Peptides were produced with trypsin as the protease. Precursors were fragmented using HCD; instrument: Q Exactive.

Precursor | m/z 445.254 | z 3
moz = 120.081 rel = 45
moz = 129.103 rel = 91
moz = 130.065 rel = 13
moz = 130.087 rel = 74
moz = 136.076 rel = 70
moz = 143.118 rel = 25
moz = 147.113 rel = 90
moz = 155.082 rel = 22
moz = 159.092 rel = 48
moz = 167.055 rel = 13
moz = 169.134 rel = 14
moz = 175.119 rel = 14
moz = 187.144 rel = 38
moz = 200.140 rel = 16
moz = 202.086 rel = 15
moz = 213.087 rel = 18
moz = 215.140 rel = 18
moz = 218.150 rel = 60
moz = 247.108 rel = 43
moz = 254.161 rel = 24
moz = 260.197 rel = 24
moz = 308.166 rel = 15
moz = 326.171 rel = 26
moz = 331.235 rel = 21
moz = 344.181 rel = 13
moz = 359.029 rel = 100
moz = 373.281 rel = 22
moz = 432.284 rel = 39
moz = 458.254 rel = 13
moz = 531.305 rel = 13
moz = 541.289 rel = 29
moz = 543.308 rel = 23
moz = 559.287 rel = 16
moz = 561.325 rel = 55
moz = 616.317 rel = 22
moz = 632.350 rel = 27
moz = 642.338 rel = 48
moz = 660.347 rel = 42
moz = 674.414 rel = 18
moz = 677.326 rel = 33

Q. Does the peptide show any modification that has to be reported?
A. No, nothing to report.

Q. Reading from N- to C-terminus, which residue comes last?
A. Lysine [K].

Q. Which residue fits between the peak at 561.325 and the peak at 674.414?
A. A residue mass of 113.084, that of leucine or isoleucine (L/I), matches the observed gap of 113.089.

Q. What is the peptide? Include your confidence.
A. {"PRFGTTIETLAK": "99%"}

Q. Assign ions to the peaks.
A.
immonium F 120.081
y1-H2O 129.103
y1-NH3 130.087
y1 147.113
int TI-CO 187.144
y2-H2O 200.140
int TI 215.140
y2 218.150
b2 254.161
int TIE-H2O 326.171
y3 331.235
int TIE 344.181
y4 432.284
b4 458.254
b5-H2O 541.289
y5 561.325
a6 632.350
b6-H2O 642.338
b6 660.347
y6 674.414